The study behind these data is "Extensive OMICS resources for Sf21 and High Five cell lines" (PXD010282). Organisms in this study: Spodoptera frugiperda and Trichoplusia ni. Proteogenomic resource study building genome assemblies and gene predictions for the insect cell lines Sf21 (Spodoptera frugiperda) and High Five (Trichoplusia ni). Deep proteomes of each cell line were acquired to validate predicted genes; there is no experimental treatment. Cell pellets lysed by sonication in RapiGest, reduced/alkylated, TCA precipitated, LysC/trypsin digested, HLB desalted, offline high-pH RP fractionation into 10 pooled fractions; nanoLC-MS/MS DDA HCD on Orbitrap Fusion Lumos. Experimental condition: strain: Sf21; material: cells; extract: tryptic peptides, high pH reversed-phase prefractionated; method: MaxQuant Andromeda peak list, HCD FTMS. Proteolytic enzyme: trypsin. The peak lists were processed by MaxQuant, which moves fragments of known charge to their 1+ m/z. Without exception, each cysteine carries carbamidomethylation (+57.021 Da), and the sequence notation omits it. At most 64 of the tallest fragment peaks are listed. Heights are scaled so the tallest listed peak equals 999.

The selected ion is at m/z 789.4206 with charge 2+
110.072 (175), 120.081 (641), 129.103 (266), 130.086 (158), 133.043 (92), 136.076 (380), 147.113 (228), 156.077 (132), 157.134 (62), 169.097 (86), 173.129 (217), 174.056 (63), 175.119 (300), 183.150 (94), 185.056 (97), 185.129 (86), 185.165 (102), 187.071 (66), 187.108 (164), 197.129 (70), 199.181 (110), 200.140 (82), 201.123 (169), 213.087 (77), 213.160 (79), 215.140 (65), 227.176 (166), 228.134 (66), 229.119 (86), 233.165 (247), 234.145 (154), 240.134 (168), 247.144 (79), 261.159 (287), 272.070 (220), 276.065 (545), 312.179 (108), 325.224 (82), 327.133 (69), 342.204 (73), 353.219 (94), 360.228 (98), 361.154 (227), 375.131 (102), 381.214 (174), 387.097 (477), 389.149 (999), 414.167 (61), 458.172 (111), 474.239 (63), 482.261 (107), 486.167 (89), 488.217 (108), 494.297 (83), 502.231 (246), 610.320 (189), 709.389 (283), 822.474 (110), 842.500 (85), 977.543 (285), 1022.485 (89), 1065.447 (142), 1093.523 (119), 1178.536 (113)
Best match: CDILVPAAIEQVIH
How sure: 0.50
Close rivals: anything else (0.50)
Fragment assignments: 110.07 is Imm-H, 133.04 is a1+, 156.08 is y1+, 240.13 is internal PAA, 276.07 is b2+, 342.20 is internal DIL, 353.22 is internal PAAI, 361.15 is a3+, 389.15 is b3+, 474.24 is a4+, 482.26 is internal PAAIE, 502.23 is b4+, 610.32 is internal PAAIEQ, 977.54 is y9+